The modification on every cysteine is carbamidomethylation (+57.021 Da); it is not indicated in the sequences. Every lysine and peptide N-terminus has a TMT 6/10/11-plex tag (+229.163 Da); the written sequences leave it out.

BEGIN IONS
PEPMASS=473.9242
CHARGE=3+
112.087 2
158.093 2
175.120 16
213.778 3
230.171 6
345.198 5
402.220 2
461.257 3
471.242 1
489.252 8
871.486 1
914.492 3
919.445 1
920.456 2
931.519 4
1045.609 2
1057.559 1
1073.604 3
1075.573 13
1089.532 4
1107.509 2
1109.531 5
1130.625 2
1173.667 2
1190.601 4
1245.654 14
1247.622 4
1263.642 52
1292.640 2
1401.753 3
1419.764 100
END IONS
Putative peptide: DGSP(+15.99)GGKGDR, probability 0.70
Labelled peaks:
| m/z | ion |
|---|---|
| 112.087 | imm. R-NH3 |
| 158.093 | y1-NH3 |
| 175.120 | y1 |
| 230.171 | tag ion |
| 345.198 | b1 |
| 402.220 | b2 |
| 461.257 | a3 |
| 471.242 | b3-H2O |
| 489.252 | b3 |
| 914.492 | y7-NH3 |
| 931.519 | y7 |
| 1045.609 | a7 |
| 1057.559 | y9-H2O |
| 1073.604 | b7 |
| 1075.573 | y9 |
| 1130.625 | b8 |
| 1245.654 | b9 |
| 1419.764 | parent |

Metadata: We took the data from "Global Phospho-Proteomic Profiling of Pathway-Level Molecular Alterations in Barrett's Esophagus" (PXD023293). Organism of origin: Homo sapiens. Conditions of this sample: material: esophageal biopsy; multiplexed: Barrett's esophagus, paired adjacent normal and non-Barrett's control biopsies. Peptides were produced with trypsin as the protease. These spectra were measured on Q Exactive HF-X. Where isotope peaks gave a fragment's charge, it was converted to its singly charged m/z.